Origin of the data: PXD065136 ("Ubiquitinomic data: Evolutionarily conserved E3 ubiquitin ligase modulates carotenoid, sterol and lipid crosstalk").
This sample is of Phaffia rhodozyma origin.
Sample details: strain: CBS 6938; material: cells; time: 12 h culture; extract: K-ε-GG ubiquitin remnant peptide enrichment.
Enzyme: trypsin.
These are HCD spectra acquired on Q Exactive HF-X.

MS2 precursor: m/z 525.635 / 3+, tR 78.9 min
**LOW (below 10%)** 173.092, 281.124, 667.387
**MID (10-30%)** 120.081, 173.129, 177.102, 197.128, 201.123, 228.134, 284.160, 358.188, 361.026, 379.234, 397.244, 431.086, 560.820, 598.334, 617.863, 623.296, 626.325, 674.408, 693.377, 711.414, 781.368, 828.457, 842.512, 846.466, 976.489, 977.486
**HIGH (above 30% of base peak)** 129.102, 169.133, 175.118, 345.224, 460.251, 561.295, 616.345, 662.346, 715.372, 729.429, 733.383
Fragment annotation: 175.118 -> y1+ +R, 345.224 -> y3+ +AV, 460.251 -> y4+ +D, 561.295 -> y5+ +T, 662.346 -> y6+ +T, 733.383 -> y7+ +A, 846.466 -> y8+ +L, 616.345 -> b6+, 729.429 -> b7+ +L, 842.512 -> b8+ +L, 715.372 -> y7-H2O+, 358.188 -> y7-H2O++, 828.457 -> y8-H2O+, 598.334 -> b6-H2O+, 711.414 -> b7-H2O+, 177.102 -> a2+, 169.133 -> int PV-CO, 173.092 -> int AT, 173.129 -> int SL-CO, 197.128 -> int PV, 201.123 -> int SL, 284.160 -> int PVS, 397.244 -> int PVSL, 120.081 -> Imm-F
Call: GFKPVSLLATTDAVR, probability 0.99
PTMs: none
Formula: C71H119N19O21
Theoretical neutral mass: 1573.8828 Da
Matched intensity: 74%
Bonds covered: 8 of 14
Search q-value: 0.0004
Measured neutral mass: 1573.883 Da
Order not fixed by the main ion series: G1-S6, A13-V14